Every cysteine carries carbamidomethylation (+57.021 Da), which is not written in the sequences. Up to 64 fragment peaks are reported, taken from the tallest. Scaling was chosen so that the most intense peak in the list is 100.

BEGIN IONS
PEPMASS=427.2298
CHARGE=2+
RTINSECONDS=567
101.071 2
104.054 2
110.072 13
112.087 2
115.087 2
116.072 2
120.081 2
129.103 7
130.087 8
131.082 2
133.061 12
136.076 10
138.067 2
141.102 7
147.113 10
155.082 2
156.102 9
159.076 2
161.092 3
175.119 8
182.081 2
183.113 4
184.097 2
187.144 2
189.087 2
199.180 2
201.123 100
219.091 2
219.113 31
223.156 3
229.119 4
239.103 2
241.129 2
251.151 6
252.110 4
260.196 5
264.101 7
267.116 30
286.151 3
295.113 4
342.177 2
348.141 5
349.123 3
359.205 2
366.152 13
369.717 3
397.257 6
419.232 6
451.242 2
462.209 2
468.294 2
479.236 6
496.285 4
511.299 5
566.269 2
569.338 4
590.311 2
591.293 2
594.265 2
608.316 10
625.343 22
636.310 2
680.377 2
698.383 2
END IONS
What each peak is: immonium H (110.072), y1-H2O (129.103), y1-NH3 (130.087), y1 (147.113), a2 (201.123), int HL-CO (223.156), b2 (229.119), int HL (251.151), int NH (252.110), y2 (260.196), int INN (342.177), int NNH (366.152), y6²⁺ (369.717), y3 (397.257), int INNH (479.236), y4 (511.299), a5 (566.269), b5 (594.265), y5-NH3 (608.316), y5 (625.343)
Suggested sequence: DINNHLK
Match probability: 0.99
Modified residues: none
Calculated monoisotopic mass: 852.4454 Da
Intensity explained: 54%
Bonds covered: 6 of 6

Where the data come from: Peptides were produced with trypsin as the protease. Peptides were fragmented with HCD and the spectra were recorded on Q Exactive HF.